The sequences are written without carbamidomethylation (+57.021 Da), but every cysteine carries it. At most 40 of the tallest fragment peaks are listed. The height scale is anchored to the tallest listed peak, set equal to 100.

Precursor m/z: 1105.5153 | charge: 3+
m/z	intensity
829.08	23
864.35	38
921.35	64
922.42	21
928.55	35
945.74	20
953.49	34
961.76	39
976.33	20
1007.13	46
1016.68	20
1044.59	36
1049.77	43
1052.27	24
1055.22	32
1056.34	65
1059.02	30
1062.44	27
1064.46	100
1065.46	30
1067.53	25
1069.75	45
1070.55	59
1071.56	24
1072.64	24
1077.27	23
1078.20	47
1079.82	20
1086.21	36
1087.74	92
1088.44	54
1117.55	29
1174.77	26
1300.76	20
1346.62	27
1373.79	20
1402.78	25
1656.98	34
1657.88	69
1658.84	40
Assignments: 864.35 = y8 | 921.35 = y9 +G | 1117.55 = y11 +PV | 1174.77 = y12 +G | 928.55 = y17 2+ | 1049.77 = y19 2+ +EI | 1346.62 = b13 | 922.42 = y9 iso1
Ranked matches:
1. NQMGETTDGGLLEIFQQDYGPVGSPSFEAAR - 60%
Observed mass: 3313.524 Da

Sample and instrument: Protease: trypsin. Precursor fragmentation: CID. Low-resolution MS/MS; allow 0.5 m/z on fragment masses.